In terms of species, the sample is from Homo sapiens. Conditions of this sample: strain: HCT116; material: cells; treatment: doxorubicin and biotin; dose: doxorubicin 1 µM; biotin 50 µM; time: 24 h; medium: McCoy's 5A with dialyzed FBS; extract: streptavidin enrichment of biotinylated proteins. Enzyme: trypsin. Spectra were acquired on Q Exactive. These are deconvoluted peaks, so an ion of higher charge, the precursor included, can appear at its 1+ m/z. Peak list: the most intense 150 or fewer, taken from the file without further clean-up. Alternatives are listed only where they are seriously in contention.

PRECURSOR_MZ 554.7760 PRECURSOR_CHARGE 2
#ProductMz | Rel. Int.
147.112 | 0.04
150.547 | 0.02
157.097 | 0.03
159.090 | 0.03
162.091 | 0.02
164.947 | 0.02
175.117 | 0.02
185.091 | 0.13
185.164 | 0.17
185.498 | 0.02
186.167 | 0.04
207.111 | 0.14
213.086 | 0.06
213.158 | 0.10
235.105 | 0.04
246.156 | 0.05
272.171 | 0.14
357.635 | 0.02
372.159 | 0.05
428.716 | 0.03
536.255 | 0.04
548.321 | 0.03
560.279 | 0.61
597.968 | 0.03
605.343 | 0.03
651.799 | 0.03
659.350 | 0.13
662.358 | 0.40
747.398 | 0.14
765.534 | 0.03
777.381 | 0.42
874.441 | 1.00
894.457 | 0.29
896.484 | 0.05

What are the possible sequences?
FSPDGGYIPR
Certainty: 99%
Other candidates: none found

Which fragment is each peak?
ion	m/z
internal SP-CO	157.10
y_1	175.12
internal SP	185.09
a_2	207.11
internal PD	213.09
b_2	235.11
y_2	272.17
y_8-H2O++	428.72
y_4	548.32
y_5	605.34
y_6	662.36
y_7	777.38
y_8	874.44

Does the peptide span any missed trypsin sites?
No missed sites.